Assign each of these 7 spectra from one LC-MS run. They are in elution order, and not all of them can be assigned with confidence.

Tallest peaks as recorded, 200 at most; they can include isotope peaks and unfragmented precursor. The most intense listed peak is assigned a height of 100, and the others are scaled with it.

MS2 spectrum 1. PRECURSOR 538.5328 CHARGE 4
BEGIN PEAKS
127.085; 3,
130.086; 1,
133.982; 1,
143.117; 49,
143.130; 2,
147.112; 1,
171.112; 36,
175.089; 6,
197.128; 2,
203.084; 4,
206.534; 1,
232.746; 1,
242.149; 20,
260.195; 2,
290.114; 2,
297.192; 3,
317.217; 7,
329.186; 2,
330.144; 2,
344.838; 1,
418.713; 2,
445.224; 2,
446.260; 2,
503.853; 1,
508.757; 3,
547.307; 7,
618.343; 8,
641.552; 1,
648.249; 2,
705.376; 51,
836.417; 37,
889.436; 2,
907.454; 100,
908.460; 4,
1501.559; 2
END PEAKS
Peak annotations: no ion series assigned
Rank 1: not identified
Some peaks fit a peptide that may have been co-isolated: AVAMSATEGLK (2+), giving 147.112 (y1+) | 171.112 (b2+) | 242.149 (b3+) | 260.195 (y2+) | 317.217 (y3+) | 446.260 (y4+) | 547.307 (y5+) | 618.343 (y6+) | 705.376 (y7+) | 836.417 (y8+) | 907.454 (y9+)

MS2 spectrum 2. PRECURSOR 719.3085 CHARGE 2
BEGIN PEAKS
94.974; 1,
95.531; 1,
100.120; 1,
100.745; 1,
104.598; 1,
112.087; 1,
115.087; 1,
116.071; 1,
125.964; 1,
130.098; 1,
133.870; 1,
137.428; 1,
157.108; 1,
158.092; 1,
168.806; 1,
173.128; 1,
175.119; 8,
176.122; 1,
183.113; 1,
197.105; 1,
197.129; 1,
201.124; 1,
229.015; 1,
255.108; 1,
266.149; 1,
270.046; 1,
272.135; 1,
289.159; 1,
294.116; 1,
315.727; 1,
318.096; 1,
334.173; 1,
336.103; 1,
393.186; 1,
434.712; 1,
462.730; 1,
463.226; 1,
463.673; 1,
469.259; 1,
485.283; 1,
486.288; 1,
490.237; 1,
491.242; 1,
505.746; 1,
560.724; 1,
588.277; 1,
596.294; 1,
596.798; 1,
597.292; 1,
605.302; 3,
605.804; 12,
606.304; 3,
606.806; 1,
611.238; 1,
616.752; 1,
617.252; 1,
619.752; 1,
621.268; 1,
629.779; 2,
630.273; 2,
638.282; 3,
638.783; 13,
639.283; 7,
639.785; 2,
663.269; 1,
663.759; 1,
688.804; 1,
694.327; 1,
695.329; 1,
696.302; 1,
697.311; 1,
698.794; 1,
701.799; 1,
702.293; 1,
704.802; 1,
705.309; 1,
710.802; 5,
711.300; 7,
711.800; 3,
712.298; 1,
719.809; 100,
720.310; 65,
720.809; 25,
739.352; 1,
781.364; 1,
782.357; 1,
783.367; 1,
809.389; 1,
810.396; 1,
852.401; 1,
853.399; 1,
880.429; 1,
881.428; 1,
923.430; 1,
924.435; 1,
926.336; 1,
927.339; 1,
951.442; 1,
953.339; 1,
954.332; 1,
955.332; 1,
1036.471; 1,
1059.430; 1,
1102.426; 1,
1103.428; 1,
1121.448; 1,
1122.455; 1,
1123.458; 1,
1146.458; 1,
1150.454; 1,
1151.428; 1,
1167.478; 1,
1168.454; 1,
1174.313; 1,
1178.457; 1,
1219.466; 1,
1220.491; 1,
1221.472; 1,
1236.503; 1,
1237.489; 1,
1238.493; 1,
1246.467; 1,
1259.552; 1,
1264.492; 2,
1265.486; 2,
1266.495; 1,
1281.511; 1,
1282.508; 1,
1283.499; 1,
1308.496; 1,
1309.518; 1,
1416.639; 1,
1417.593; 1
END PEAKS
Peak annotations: no ion series assigned
Rank 1: unidentified

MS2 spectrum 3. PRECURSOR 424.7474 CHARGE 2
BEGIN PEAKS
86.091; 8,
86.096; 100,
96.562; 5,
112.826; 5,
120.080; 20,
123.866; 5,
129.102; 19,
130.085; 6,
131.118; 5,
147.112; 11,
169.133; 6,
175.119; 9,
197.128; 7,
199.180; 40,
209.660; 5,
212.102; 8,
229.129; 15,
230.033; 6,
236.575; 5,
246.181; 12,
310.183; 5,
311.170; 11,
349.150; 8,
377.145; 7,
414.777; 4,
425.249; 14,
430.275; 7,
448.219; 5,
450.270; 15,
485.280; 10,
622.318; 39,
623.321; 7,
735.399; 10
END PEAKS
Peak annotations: 147.112 (y1+) | 246.181 (y2+) | 450.270 (y4+) | 622.318 (y6+) | 735.399 (y7+) | 129.102 (y1-H2O+) | 130.085 (y1-NH3+) | 199.180 (a2+) | 377.145 (int GDGF) | 86.096 (L/I immonium) | 120.080 (F immonium) | 623.321 (y6+ M+1)
Rank 1: LIGDGFVK - very likely, 90%
Modifications: none
Order taken from the database: G3-D4, G5-F6

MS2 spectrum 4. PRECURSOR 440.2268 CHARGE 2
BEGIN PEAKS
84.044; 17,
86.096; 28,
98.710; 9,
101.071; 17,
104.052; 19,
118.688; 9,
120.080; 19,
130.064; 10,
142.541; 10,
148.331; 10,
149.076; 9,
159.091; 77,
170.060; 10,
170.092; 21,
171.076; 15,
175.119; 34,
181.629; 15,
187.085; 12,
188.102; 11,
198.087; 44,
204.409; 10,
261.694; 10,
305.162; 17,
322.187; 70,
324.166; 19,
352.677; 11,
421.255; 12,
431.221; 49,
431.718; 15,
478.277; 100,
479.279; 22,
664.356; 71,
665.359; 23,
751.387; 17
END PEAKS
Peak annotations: 175.119 (y1+) | 322.187 (y2+) | 421.255 (y3+) | 478.277 (y4+) | 664.356 (y5+) | 751.387 (y6+) | 305.162 (y2-NH3+) | 324.166 (y5-NH3++) | 198.087 (b2-H2O+) | 101.071 (a1+) | 188.102 (a2+) | 431.221 (parent-H2O++) | 84.044 (Q-NH3 immonium) | 120.080 (F immonium) | 159.091 (W immonium) | 479.279 (y4+ M+1) | 665.359 (y5+ M+1)
Rank 1: QSWGVFR - near certain, 99%
Modifications: none
Order taken from the database: none

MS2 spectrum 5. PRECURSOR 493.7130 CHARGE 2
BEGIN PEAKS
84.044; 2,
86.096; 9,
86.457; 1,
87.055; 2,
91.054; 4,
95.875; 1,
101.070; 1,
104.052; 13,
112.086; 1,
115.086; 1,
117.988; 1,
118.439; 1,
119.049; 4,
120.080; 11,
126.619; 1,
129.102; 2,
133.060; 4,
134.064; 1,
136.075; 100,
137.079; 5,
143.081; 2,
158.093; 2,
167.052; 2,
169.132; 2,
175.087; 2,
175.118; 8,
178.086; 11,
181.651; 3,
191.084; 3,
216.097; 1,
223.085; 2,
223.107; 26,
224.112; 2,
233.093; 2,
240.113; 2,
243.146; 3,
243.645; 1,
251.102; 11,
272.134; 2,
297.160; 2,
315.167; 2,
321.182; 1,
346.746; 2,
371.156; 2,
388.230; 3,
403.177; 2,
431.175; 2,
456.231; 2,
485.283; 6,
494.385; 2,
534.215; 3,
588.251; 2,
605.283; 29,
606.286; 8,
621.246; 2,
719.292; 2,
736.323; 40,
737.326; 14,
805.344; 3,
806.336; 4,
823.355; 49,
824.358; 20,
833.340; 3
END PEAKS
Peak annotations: no ion series assigned
Rank 1: unknown

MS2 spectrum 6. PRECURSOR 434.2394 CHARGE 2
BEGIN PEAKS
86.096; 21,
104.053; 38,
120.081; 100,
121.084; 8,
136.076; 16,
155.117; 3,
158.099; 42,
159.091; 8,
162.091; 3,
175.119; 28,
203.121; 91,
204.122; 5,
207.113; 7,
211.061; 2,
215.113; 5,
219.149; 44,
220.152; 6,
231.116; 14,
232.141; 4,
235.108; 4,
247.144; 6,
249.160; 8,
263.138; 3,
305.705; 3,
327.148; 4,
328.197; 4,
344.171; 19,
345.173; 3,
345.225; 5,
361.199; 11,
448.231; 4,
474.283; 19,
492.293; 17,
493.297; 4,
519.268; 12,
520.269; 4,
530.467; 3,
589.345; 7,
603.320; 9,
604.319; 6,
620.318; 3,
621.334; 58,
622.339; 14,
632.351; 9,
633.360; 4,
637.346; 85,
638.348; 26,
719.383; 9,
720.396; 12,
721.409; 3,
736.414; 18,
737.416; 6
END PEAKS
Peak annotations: 175.119 (y1+) | 232.141 (y2+) | 345.225 (y3+) | 492.293 (y4+) | 621.334 (y5+) | 720.396 (y6+) | 247.144 (b2+) | 215.113 (y2-NH3+) | 328.197 (y3-NH3+) | 474.283 (y4-H2O+) | 603.320 (y5-H2O+) | 219.149 (a2+) | 86.096 (L/I immonium) | 120.081 (F immonium) | 121.084 (F immonium M+1) | 220.152 (a2+ M+1) | 493.297 (y4+ M+1) | 604.319 (y5-H2O+ M+1) | 622.339 (y5+ M+1)
Rank 1: FVEFLGR - near certain, 99%
Modifications: none
Order taken from the database: none

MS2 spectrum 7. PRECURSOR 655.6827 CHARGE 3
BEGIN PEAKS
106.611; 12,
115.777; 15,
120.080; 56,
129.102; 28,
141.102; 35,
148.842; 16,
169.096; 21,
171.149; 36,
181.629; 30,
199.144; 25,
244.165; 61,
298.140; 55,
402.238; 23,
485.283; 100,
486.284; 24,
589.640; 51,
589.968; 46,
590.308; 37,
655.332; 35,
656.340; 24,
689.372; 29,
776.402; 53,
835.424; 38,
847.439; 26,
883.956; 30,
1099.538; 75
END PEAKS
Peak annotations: 244.165 (y2+) | 402.238 (y4+) | 1099.538 (y10+) | 835.424 (y15++) | 883.956 (y16++) | 589.640 (y16+++) | 199.144 (b2+) | 129.102 (y1-H2O+) | 171.149 (a2+) | 298.140 (int PAE)
Rank 1: VVPAEIEKPDWAIDGTPK - very likely, 90%
Modifications: none
Order taken from the database: A4-K8, P9-D14, G15-T16, P17-K18

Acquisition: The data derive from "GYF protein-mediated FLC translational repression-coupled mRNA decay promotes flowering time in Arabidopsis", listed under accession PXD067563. Organism of origin: Arabidopsis thaliana. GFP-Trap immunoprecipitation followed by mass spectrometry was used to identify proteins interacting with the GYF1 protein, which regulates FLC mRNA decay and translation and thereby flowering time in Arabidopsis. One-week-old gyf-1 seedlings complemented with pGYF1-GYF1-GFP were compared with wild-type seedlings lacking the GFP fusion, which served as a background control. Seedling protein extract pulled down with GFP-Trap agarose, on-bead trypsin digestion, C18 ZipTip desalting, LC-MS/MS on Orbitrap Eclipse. Sample details: material: seedlings; time: 1 week old; genotype: wild type; treatment: GFP-Trap pull-down; extract: GFP-Trap immunoprecipitate, on-bead digest. The protease used was trypsin. Note that the data were acquired on Orbitrap Eclipse with HCD fragmentation.